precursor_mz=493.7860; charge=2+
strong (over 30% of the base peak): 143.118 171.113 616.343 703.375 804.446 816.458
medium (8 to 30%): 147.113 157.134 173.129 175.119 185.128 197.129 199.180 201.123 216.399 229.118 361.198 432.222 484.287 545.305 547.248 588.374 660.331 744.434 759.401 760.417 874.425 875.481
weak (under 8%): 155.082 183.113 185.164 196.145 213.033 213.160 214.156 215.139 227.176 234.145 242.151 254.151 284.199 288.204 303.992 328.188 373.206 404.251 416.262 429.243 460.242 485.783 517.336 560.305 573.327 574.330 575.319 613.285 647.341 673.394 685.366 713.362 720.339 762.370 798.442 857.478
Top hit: AVLSAEQLR
Match confidence: very high, 99%
Runners-up: -
PTMs: none | Formula: C42H75N13O14 | Theoretical neutral mass: 985.5556 Da | Matched intensity: 50% | Residues the ladder does not order: A1-V2
Peaks accounted for: 143.12 is a2, 171.11 is b2, 173.13 is internal LS-CO, 175.12 is y1, 183.11 is internal LS-H2O, 185.16 is internal VL-CO, 201.12 is internal LS, 213.16 is internal VL, 214.16 is internal QL-CO, 242.15 is internal QL, 284.20 is b3, 288.20 is y2, 416.26 is y3, 545.31 is y4, 616.34 is y5, 685.37 is y6-H2O, 703.38 is y6, 798.44 is y7-H2O, 816.46 is y7

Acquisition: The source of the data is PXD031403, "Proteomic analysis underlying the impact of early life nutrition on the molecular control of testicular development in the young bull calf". Material from Bos taurus was analysed. The sample: material: testes parenchyma. Proteolysis was carried out with trypsin. Fragment spectra were generated by HCD and measured on Q Exactive.